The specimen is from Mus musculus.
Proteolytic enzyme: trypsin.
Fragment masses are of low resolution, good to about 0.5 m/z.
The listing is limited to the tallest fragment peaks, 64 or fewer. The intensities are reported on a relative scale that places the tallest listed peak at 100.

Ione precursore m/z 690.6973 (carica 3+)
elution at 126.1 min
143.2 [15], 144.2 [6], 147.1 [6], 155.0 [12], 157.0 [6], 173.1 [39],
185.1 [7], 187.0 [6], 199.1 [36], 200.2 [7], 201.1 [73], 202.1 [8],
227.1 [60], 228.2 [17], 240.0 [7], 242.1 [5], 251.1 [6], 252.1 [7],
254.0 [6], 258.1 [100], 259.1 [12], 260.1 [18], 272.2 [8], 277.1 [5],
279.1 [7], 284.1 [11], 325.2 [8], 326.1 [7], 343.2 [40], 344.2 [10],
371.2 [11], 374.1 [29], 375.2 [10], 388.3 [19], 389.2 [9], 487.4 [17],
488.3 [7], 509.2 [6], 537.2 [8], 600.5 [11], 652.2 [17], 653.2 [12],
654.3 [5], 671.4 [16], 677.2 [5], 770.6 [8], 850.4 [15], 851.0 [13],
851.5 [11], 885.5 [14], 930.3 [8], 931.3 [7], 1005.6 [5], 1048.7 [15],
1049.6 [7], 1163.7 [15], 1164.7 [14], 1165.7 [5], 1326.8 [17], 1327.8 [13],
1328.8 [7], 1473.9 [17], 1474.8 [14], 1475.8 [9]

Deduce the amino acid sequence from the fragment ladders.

Precursor record: m/z 690.6973 | charge 3+ | neutral mass 2069.070 Da.

Beginning at water plus a proton (19.018), read the y ions from the C-terminus:
y1 147.1: +128.1 = K/Q
y2 260.1: +113.0 = L/I
y3 388.3: +128.2 = K/Q
y4 487.4: +99.1 = V
y5 600.5: +113.1 = L/I
y6 671.4: +70.9 = A
y7 770.6: +99.2 = V
y8 885.5: +114.9 = D
y9 1048.7: +163.2 = Y
y10 1163.7: +115.0 = D
y11 1326.8: +163.1 = Y
y12 1473.9: +147.1 = F
Subtract the last y ion from the whole peptide (MH+): 596.2 = a gap (residues unknown)

We read the b series from the N-terminus, starting from a proton (1.007):
b2 201.1: +200.1 = a mass that would fit A + E, or L/I + S, or T + V
b3 258.1: +57.0 = G
b4 371.2: +113.1 = L/I

The complement of y 1473.9 lies 226.0 from b 371.2: a mass that would fit E + P, or L/I + L/I

These singly charged ions give only part of the sequence: <gap 200.1>GL<gap 226.0>FYDYDVALV(K/Q)L(K/Q). L is written for L/I.

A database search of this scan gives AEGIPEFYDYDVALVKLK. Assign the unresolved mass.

200.1: AE, 200.080 by calculation
226.0: PE, 226.095 by calculation
Calculated mass 2069.072 Da; observed 2069.070 Da.

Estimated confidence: 0.99
Matched peaks:
147.1: y1
173.1: a2
201.1: b2
240.0: b3-H2O
242.1: y2-H2O
258.1: b3
260.1: y2
343.2: a4
371.2: b4
388.3: y3
487.4: y4
488.3: y4 isotope
600.5: y5
671.4: y6
770.6: y7
850.4: y14 2+
885.5: y8
1048.7: y9
1049.6: y9 isotope
1163.7: y10
1164.7: y10 isotope
1326.8: y11
1327.8: y11 isotope
1473.9: y12
1474.8: y12 isotope